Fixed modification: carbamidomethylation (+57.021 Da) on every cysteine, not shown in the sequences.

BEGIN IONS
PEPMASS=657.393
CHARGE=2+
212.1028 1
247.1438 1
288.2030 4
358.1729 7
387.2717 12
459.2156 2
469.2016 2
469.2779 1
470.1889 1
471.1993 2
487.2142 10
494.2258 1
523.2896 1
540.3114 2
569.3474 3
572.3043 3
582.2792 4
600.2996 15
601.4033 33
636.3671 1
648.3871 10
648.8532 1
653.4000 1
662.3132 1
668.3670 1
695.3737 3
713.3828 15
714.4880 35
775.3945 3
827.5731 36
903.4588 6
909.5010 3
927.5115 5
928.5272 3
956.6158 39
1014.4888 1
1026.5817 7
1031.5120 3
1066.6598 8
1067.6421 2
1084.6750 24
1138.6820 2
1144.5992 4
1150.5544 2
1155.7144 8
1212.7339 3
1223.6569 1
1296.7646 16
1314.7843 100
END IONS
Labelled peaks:
m/z 212.1028: b3-H2O
m/z 288.2030: y2
m/z 358.1729: b4
m/z 387.2717: y3
m/z 469.2016: b5-H2O
m/z 470.1889: b5-NH3
m/z 487.2142: b5
m/z 572.3043: a6
m/z 600.2996: b6
m/z 601.4033: y4
m/z 648.3871: precursor-H2O^2
m/z 695.3737: b7-H2O
m/z 713.3828: b7
m/z 714.4880: y5
m/z 827.5731: y6
m/z 909.5010: b8-H2O
m/z 927.5115: b8
m/z 956.6158: y7
m/z 1026.5817: b9
m/z 1066.6598: y8-H2O
m/z 1067.6421: y8-NH3
m/z 1084.6750: y8
m/z 1138.6820: y9-NH3
m/z 1155.7144: y9
m/z 1212.7339: y10
Interpretation: TGAQELLK(+86.04)VLR (prob. 90%)
Monoisotopic mass: 1312.7715 Da
Protein's organism: Mus musculus
Measured neutral mass: 1312.771 Da
Order not shown by the fragments: L10-R11

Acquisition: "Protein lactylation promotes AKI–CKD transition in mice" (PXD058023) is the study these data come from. Sample: Mus musculus. The sample: material: kidney. Proteolysis was carried out with trypsin. The mass spectrometer was timsTOF Pro. Processing: isotope clusters collapsed and converted to charge 1; other peaks left as measured.